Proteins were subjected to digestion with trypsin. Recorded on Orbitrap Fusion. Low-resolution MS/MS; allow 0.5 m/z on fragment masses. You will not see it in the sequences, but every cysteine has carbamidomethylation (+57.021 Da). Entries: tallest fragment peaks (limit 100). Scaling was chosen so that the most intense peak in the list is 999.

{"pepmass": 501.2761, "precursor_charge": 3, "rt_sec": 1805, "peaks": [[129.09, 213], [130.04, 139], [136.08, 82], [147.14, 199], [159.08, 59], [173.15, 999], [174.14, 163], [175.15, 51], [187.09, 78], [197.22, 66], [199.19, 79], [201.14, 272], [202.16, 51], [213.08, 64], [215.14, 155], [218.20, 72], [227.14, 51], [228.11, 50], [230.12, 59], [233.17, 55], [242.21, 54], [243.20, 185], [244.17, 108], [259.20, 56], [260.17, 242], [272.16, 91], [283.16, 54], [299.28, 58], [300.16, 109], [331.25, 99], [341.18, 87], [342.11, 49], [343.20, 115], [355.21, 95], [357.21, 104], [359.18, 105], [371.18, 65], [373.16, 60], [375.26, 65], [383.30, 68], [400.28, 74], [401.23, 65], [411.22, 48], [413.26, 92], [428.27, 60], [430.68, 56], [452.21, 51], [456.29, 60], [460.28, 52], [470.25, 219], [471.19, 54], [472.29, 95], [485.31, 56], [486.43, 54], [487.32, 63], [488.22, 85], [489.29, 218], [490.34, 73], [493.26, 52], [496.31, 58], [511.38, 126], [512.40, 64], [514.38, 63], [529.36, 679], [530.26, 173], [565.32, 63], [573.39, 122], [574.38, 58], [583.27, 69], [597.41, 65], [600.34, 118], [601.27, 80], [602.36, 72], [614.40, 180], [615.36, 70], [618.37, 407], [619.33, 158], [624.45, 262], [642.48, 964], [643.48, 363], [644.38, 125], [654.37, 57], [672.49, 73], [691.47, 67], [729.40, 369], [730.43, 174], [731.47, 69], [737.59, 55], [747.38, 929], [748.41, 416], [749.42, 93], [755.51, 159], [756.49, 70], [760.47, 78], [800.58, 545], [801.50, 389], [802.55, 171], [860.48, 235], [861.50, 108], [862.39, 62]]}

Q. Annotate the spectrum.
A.
642.48	b6
747.38	y6
529.36	b5
748.41	y6 isotope
618.37	y5
643.48	b6 isotope
624.45	b6-H2O
260.17	y2
860.48	y7
489.29	y4
147.14	y1
243.20	y2-NH3
530.26	b5 isotope
755.51	b7
619.33	y5 isotope
511.38	b5-H2O
600.34	y5-H2O
343.20	b3
861.50	y7 isotope
357.21	y3-H2O
472.29	y4-NH3
400.28	b4
490.34	y4 isotope
756.49	b7 isotope
383.30	b4-NH3
375.26	y3
487.32	y8 2+
230.12	b2
242.21	y2-H2O

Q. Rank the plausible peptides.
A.
1. KTIGEILEENDLK, probability 0.99

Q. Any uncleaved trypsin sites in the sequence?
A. Yes, 1: after K1.